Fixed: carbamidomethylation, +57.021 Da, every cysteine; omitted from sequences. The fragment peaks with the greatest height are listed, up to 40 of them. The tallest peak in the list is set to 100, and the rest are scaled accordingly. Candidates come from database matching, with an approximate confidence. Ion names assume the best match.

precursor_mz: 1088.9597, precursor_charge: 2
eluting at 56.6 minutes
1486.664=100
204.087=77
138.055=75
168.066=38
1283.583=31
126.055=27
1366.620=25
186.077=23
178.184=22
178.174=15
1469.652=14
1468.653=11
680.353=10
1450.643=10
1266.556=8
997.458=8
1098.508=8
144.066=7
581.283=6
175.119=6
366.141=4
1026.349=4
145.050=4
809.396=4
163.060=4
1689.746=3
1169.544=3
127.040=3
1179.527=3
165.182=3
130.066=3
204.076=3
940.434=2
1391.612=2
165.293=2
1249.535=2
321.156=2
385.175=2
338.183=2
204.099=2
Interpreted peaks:
| m/z | ion |
|---|---|
| 175.119 | y1 +R |
| 338.183 | y2 +Y |
| 581.283 | y4 +GW |
| 680.353 | y5 +V |
| 809.396 | y6 +E |
| 940.434 | y7 +M |
| 997.458 | y8 +G |
| 1098.508 | y9 +T |
| 1169.544 | y10 +A |
| 321.156 | y2-NH3 |
| 138.055 | HexNAc fragment oxonium |
| 144.066 | HexNAc fragment oxonium |
| 168.066 | HexNAc-2H2O oxonium |
| 186.077 | HexNAc-H2O oxonium |
| 204.087 | HexNAc oxonium |
| 366.141 | HexHexNAc oxonium |
| 1283.583 | Y0 |
| 1486.664 | Y1 |
| 1689.746 | Y2 |
Assignment: N(HexNAc2Hex3)ATGMEVGWYR as its M+1 isotope - 0.90
Elemental formula: C90H138N18O42S | Matched intensity: 71% | Order not shown by the fragments: G8-W9

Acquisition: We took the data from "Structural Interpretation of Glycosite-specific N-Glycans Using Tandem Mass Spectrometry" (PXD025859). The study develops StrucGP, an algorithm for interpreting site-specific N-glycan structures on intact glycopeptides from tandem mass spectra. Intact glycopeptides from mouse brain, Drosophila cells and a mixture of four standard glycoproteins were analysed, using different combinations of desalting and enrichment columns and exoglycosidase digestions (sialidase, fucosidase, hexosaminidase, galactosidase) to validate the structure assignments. Conditions of this sample: organism: Mus musculus; material: brain; treatment: fucosidase. The proteins underwent trypsin digestion. These are HCD spectra acquired on Orbitrap Fusion Lumos.